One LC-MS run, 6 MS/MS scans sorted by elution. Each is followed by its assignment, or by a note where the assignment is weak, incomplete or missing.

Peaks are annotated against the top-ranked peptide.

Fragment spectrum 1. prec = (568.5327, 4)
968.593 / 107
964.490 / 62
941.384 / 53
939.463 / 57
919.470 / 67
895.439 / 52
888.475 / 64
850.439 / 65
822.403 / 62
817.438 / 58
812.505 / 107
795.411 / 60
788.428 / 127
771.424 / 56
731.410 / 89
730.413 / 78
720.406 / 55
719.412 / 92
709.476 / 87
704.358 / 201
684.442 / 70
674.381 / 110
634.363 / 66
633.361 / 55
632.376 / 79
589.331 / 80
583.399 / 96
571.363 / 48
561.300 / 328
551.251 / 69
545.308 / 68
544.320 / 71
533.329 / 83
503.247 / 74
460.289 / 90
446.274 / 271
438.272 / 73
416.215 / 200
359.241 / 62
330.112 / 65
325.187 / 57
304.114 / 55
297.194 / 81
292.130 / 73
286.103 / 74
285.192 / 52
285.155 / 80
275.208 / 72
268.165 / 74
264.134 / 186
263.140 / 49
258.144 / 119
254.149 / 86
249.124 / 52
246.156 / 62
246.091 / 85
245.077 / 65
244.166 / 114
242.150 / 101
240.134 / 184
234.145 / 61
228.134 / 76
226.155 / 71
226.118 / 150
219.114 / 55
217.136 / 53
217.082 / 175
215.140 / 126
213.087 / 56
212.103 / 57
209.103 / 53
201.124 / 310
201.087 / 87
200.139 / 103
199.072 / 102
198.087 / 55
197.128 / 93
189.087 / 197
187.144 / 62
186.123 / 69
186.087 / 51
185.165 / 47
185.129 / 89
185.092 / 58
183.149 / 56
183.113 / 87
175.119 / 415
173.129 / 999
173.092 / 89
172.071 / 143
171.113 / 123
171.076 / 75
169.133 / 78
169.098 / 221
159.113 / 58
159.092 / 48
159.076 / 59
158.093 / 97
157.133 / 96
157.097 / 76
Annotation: y2 (275.208), y4 (460.289), y5 (589.331), y6 (704.358), y7 (817.438), y8 (888.475), b2 (201.124), b3 (258.144), b2-H2O (183.113), b3-H2O (240.134), a2 (173.129), LGA internal (242.150)
Leading candidate: SLGALAM[Oxidation]VHAENGDAIDEGQKK via the M+1 peak, 0.80 or SLGALAMVH[Oxidation]AENGDAIDEGQKK via the M+1 peak, 0.05
The peaks do not settle the modification site.

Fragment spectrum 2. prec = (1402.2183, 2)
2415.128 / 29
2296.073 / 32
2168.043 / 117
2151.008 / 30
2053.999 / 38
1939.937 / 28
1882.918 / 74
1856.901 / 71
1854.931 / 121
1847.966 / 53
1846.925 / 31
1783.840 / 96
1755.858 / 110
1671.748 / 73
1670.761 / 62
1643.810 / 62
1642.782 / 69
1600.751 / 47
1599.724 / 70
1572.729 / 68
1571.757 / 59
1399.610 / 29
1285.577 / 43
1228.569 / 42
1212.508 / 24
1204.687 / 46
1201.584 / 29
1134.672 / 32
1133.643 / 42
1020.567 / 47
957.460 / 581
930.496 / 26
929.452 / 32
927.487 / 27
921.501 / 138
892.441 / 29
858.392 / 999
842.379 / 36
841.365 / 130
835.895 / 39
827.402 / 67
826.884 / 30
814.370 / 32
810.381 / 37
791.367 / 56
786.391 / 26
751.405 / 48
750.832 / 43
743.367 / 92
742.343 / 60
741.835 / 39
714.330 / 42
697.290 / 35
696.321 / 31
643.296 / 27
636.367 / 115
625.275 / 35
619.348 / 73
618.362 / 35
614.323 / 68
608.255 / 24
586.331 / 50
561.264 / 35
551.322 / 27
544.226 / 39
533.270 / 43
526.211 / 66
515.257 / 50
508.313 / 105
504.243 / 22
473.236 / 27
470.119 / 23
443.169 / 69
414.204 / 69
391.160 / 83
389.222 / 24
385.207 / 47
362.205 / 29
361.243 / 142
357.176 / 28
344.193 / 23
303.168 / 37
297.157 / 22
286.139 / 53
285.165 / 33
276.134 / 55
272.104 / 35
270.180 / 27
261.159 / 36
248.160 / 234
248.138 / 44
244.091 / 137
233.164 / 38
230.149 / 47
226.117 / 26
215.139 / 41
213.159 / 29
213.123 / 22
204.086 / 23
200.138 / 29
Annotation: y2 (248.160), y3 (361.243), y4 (508.313), y5 (636.367), y6 (751.405), y8 (921.501), y9 (1020.567), y10 (1133.643), y11 (1204.687), b2 (285.165), b3 (414.204), b4 (515.257), b5 (614.323), b6 (743.367), b7 (858.392), b8 (957.460), b10 (1228.569), b11 (1285.577), b12 (1399.610), b13++ (750.832), b14 (1599.724), b15 (1670.761), b15++ (835.895), b16 (1783.840), b16++ (892.441), b17 (1882.918), b18 (1939.937), b20 (2168.043), b21 (2296.073), y2-H2O (230.149), y5-H2O (618.362), y5-NH3 (619.348), b7-NH3 (841.365), b13-H2O++ (741.835), b14-H2O++ (791.367), b15-H2O++ (826.884), b20-NH3 (2151.008), a5 (586.331), a15 (1642.782), a16 (1755.858), a17 (1854.931), LV internal (213.159), IT internal (215.139), FI-CO internal (233.164), DQ internal (244.091), QF-CO internal (248.138), FI internal (261.159), LVG internal (270.180), PC[Propionamide] internal (272.104), QF internal (276.134), GLD internal (286.139), FIT-H2O internal (344.193), LDQ internal (357.176), FIT internal (362.205), VGLD internal (385.207), DQF internal (391.160), PC[Propionamide]GN internal (443.169), LDQF internal (504.243), b13-H2O++ 13C (742.343)
Leading candidate: RQETVEDVPC[Propionamide]GNTVALVGLDQFITK, 0.75

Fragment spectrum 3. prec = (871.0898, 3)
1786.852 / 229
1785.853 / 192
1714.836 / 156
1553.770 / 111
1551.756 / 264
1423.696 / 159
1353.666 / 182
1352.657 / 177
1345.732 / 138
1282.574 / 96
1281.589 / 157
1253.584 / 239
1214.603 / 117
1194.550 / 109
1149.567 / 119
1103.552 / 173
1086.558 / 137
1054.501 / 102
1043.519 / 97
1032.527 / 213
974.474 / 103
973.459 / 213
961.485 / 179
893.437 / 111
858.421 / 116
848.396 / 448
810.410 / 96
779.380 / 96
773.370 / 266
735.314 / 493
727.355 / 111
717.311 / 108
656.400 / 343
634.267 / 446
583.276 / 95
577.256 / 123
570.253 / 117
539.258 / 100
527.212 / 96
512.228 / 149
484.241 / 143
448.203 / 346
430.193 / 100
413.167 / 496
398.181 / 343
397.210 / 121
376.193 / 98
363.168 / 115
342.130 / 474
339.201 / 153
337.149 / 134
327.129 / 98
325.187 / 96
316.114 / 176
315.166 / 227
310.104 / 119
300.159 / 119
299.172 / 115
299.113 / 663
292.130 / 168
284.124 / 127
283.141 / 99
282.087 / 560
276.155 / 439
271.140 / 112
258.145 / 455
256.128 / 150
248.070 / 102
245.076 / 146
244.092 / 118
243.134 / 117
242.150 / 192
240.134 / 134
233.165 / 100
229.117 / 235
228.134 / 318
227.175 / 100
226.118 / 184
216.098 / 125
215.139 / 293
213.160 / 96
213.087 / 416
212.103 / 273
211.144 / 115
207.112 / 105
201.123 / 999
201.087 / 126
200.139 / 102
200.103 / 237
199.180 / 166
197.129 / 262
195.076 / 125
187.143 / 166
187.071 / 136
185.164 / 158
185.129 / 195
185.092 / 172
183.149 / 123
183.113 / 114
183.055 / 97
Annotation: none
Leading candidate: no reliable match

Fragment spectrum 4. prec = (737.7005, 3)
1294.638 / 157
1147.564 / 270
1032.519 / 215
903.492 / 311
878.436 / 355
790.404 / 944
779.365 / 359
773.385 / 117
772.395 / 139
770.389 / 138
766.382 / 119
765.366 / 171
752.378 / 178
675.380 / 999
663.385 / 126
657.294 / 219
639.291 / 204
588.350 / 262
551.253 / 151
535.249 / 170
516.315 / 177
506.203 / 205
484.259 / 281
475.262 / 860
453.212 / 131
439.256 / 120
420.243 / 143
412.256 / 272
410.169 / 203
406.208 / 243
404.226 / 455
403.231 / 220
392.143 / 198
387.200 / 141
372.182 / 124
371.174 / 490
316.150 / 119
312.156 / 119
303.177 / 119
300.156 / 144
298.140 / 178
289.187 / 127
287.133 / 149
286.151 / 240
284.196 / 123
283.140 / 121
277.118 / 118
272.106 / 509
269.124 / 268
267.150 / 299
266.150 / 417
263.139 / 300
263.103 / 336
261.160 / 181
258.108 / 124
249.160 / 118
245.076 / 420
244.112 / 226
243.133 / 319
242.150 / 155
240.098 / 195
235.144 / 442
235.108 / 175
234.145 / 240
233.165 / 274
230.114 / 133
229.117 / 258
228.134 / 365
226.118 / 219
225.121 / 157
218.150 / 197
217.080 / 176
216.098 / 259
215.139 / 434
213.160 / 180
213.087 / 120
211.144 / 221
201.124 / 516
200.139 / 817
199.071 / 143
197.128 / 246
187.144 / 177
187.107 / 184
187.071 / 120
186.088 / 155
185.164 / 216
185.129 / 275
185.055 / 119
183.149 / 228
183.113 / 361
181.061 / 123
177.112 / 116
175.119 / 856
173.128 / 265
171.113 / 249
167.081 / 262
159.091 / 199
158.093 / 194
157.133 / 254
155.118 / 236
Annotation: y1 (175.119), y2 (303.177), y3 (404.226), y4 (475.262), y5 (588.350), y6 (675.380), y7 (790.404), y8 (903.492), y9 (1032.519), y10 (1147.564), y11 (1294.638), b2 (216.098), b3 (287.133), b6 (657.294), b7 (770.389), y1-NH3 (158.093), y2-NH3 (286.151), y3-NH3 (387.200), y7-H2O (772.395), y7-NH3 (773.385), b2-NH3 (199.071), b3-H2O (269.124), b6-H2O (639.291), b7-H2O (752.378), LDS-H2O internal (298.140), LDS internal (316.150), PC[Propionamide]V internal (371.174), FDE internal (392.143), FFD internal (410.169), PC[Propionamide]VL internal (484.259)
Leading candidate: QSAPC[Propionamide]VLFFDELDSIATQR, 0.70

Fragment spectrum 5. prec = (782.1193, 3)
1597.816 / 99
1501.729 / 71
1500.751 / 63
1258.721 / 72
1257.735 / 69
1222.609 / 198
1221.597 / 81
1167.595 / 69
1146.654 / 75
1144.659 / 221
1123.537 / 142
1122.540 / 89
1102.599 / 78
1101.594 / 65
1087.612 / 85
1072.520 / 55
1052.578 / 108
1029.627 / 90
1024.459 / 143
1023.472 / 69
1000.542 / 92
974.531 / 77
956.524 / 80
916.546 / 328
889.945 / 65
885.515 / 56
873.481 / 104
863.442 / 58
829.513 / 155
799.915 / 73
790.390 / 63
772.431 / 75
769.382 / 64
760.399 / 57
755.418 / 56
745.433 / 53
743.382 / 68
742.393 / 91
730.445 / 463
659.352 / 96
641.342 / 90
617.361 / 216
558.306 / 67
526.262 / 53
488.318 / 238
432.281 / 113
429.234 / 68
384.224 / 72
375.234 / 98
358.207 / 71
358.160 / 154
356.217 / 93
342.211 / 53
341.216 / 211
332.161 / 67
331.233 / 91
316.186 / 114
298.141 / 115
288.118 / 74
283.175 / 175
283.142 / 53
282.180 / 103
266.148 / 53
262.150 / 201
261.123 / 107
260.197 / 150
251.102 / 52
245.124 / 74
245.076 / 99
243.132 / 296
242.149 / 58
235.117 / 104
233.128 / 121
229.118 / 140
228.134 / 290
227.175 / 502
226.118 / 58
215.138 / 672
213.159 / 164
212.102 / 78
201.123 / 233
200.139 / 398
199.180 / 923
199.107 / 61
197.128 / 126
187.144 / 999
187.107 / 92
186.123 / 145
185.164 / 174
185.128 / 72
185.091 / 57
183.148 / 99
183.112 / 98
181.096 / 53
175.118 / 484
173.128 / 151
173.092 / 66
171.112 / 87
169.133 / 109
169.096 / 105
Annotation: y1 (175.118), y2 (262.150), y3 (375.234), y4 (488.318), y5 (617.361), y6 (730.445), y7 (829.513), y8 (916.546), y9 (1029.627), y10 (1144.659), y11 (1257.735), b2 (215.138), b3 (316.186), b7 (873.481), b8 (974.531), b9 (1087.612), y2-NH3 (245.124), y3-NH3 (358.207), b2-H2O (197.128), b8-H2O (956.524), a2 (187.144), IEI internal (356.217), TPK[Carbamidomethyl] internal (384.224), IDLS internal (429.234), PK[Carbamidomethyl]FQ internal (558.306), PK[Carbamidomethyl]FQT internal (659.352), PK[Carbamidomethyl]FQTL internal (772.431)
Leading candidate: TITPK[Carbamidomethyl]FQTLIDLSVIEILSR, 0.70

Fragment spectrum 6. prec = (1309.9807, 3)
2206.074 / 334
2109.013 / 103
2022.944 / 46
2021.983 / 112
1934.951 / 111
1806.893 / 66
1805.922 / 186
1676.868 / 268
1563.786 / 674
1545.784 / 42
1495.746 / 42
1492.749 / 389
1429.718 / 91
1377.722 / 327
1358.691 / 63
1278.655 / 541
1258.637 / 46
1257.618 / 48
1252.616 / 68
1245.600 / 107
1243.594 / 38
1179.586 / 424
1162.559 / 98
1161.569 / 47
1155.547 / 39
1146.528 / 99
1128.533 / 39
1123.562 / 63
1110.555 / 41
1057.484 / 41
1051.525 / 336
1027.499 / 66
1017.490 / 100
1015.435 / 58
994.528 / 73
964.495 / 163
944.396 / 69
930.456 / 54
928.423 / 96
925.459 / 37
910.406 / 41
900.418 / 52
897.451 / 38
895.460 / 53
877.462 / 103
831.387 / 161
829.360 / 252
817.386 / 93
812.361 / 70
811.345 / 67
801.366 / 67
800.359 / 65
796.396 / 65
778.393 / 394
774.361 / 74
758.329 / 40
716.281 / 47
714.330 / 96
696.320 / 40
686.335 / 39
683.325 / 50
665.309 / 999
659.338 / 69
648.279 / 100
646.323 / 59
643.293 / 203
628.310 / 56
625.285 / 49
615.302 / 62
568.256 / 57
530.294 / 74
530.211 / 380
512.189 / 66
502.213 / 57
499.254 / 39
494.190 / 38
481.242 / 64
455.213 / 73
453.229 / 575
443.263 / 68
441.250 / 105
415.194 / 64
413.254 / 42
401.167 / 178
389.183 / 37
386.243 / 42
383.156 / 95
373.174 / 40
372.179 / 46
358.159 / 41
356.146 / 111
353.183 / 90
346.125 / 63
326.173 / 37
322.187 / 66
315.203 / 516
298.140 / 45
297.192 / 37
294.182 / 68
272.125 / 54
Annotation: y3 (315.203), y4 (386.243), y5 (443.263), y6 (530.294), y7 (659.338), y8 (774.361), y9 (831.387), y10 (930.456), y11 (1017.490), y12 (1146.528), y13 (1245.600), y14 (1358.691), y15 (1429.718), b4 (499.254), b5 (646.323), b7 (817.386), b10 (1110.555), b11 (1257.618), y3-H2O (297.192), y12-H2O (1128.533), b3-H2O (353.183), b4-H2O (481.242), b5-H2O (628.310), b7-NH3 (800.359), b7-NH3 13C (801.366)
Leading candidate: EIQQFGNPPVFPEEVVEELESVAIVESVGDESGAPAK via the M+2 peak, 0.99
Share of listed intensity explained: 18%
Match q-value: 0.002

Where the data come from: Digestion protease: trypsin. The spectra were recorded with HCD fragmentation.